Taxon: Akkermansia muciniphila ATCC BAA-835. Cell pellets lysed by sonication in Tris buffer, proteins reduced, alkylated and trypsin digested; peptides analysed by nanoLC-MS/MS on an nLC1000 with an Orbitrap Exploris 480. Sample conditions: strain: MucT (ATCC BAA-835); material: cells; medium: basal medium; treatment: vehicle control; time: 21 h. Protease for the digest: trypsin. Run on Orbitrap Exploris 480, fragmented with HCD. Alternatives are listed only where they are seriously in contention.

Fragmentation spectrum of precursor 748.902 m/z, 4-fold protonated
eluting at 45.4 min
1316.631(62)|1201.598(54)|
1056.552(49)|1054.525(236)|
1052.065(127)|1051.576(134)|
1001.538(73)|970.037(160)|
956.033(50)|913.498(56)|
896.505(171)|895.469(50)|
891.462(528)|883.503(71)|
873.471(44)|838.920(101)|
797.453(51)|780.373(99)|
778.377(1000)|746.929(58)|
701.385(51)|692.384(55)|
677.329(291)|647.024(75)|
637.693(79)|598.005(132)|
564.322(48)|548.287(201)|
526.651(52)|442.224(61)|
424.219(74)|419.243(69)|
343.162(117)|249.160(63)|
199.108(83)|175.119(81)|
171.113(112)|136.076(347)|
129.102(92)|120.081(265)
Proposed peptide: TPGSVTAIRPLKDGVIADFYITEEMLR
Probability correct: 0.99
Other contenders: none in contention
Calculated monoisotopic mass: 2991.5739 Da; Matched intensity: 79%; Bond coverage: 13 of 26; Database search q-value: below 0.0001; Protein match: Cell shape-determining protein MreB (mreB, B2UP08); Protein positions: 63-89; Taxon: Akkermansia muciniphila; Precursor neutral mass: 2991.579 Da; Order not shown by the fragments: T1-P2, G3-S4, V5-R9, P10-V15, I16-A17, M25-L26
Ions assigned:
778.377: y6
891.462: y7
136.076: Imm-Y
677.329: y5
120.081: Imm-F
1054.525: y8
548.287: y4
896.505: b18(2+)
970.037: b19(2+)
1051.576: b20(2+)
598.005: b18(3+)
343.162: b4
171.113: a2
199.108: b2
175.119: y1
647.024: b19(3+)
424.219: b5-H2O
883.503: b9
419.243: y3
1316.631: y10
746.929: b15(2+)
1201.598: y9
701.385: b20(3+)